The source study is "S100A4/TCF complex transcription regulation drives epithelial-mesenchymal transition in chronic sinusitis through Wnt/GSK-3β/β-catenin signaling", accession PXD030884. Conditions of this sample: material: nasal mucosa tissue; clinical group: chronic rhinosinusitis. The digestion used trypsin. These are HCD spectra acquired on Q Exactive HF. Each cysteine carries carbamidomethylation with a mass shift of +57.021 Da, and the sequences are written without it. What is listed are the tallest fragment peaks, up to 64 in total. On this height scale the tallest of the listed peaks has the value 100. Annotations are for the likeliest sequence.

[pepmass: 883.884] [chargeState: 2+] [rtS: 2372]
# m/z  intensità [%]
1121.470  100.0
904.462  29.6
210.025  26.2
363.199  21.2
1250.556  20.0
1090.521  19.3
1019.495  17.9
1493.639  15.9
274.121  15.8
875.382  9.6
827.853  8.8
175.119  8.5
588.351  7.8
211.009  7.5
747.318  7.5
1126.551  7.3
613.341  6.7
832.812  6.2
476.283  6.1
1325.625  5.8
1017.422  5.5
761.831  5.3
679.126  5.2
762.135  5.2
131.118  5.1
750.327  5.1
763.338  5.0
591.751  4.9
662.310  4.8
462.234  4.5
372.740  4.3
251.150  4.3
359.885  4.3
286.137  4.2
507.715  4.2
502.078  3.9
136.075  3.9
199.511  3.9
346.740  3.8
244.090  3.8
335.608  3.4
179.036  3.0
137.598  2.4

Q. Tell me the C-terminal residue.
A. The residue is arginine (R).

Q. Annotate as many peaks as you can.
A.
  175.119 y1 +R
  363.199 y3 +ST
  476.283 y4 +L
  613.341 y5 +H
  904.462 y8 +GSF
  1019.495 y9 +D
  1090.521 y10 +A
  1250.556 y11 +C
  1493.639 y13 +NE
  747.318 y13^2+
  274.121 b2 +LC
  244.090 internal ADG

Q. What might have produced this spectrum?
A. LCNECADGSFHLSTR, probability 0.99

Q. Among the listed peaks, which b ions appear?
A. b2.

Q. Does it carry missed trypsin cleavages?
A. None present.